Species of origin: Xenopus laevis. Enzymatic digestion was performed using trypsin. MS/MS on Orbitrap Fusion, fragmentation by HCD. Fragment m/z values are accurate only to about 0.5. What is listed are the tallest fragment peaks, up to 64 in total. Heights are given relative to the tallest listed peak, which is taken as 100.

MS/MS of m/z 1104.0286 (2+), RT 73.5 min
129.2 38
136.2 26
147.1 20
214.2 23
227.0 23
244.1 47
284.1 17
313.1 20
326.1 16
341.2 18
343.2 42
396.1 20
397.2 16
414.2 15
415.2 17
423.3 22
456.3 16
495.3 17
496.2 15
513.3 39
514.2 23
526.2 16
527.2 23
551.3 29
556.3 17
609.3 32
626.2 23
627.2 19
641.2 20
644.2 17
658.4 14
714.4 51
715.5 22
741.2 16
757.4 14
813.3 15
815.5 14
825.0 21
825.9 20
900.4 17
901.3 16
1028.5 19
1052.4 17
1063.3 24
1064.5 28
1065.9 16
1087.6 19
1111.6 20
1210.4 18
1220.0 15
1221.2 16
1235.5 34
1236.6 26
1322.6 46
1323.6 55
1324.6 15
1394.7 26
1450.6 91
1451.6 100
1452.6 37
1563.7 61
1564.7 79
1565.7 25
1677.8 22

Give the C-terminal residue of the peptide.
Lysine, i.e. K.

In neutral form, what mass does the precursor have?
First m/z − 1.00728, then × 2: 2206.043 Da.

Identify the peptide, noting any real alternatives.
VNESTILGASGDYADYQYLK (99%)

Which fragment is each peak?
1451.6,y13+ isotope
1450.6,y13+
1563.7,y14+
714.4,y5+
1322.6,y11+
343.2,b3+
513.3,b5-H2O+
129.2,y1-H2O+
1235.5,y10+
609.3,y10-H2O++
551.3,y4+
136.2,imm(Y)
1236.6,y10+ isotope
626.2,b6-H2O+
214.2,b2+
715.5,y5+ isotope
423.3,y3+
147.1,y1+
644.2,b6+
900.4,y7+
326.1,b3-NH3+
757.4,b7+